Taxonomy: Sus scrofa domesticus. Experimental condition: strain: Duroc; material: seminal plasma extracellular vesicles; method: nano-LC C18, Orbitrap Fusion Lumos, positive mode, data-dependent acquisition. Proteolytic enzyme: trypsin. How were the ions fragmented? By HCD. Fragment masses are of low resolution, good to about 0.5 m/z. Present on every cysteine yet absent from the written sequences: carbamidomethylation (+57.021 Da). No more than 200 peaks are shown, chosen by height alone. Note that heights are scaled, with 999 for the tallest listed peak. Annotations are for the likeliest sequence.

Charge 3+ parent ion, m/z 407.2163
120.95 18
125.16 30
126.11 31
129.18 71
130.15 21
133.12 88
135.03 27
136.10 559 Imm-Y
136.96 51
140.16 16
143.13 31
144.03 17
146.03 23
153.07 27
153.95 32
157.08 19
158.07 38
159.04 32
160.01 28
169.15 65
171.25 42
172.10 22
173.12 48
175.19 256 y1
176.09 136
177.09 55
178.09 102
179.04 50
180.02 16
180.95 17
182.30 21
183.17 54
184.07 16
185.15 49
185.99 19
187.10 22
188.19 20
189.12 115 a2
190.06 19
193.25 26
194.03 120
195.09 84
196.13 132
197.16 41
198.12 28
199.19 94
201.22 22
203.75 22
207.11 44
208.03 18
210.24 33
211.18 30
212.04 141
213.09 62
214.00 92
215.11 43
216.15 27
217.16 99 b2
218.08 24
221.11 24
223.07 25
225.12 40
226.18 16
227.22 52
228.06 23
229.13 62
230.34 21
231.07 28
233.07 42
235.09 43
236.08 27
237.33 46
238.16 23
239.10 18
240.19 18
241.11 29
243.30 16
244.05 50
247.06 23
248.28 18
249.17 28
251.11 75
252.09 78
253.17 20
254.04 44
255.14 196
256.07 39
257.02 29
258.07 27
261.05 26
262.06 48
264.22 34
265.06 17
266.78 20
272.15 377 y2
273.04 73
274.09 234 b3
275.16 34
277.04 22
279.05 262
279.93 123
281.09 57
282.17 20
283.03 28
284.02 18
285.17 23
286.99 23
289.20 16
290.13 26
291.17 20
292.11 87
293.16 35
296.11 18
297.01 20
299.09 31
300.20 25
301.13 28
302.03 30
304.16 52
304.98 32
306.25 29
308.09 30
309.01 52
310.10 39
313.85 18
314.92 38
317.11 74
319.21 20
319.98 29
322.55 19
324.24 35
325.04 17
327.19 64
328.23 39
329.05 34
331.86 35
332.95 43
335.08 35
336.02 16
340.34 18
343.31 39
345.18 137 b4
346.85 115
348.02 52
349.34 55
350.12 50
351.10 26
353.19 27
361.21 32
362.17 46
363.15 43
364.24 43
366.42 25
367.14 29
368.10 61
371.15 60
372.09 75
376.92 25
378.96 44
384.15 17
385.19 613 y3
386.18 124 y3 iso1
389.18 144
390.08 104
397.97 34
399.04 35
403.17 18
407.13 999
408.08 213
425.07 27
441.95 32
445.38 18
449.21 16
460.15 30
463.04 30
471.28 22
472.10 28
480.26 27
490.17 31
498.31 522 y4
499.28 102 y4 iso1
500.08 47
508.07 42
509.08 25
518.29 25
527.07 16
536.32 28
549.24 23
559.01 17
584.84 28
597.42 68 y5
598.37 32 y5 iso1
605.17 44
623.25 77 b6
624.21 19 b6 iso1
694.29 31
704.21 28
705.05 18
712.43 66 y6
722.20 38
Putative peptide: SEGAYDVILPR
Reliability: 0.99
Elemental formula: C54H86N14O18
Theoretical neutral mass: 1218.6245 Da
Precursor error: +2.1 ppm
Share of listed intensity explained: 28%